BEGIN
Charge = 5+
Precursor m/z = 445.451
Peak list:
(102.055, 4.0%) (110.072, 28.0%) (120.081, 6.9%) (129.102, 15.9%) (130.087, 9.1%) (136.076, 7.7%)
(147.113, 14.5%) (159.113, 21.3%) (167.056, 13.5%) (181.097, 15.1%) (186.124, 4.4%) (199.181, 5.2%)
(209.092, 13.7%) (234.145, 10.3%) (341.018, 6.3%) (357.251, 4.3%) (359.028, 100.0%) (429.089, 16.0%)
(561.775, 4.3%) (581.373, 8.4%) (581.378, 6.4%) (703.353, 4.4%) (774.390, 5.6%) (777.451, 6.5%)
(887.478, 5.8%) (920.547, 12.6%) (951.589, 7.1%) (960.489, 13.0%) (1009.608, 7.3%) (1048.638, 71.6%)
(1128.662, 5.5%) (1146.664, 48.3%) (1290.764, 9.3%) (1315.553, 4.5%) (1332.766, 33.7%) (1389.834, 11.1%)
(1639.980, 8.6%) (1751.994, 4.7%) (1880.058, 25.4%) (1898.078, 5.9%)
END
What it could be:
1) EPVEEHIVELPHRIELRK	90%
PTMs: none | Monoisotopic mass: 2222.2172 Da | Cleavages seen: 8 of 17 | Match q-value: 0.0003 | Source protein: Catabolite control protein A (ccpA, P25144) | Protein positions: 313-330 | Protein's organism: Bacillus subtilis
Peaks accounted for:
m/z 102.055: a1
m/z 110.072: H immonium
m/z 129.102: y1-H2O
m/z 130.087: y1-NH3
m/z 147.113: y1
m/z 209.092: b2-H2O
m/z 581.373: y9^2+
m/z 951.589: y7
m/z 1048.638: y8
m/z 1290.764: y10
m/z 1389.834: y11
m/z 1639.980: y13
m/z 1751.994: y14-NH3
m/z 1880.058: y15-H2O
m/z 1898.078: y15

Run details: The sample originates from Bacillus subtilis subsp. subtilis str. 168. Recorded for this sample: strain: 168. Digest: trypsin. MS used: Q Exactive.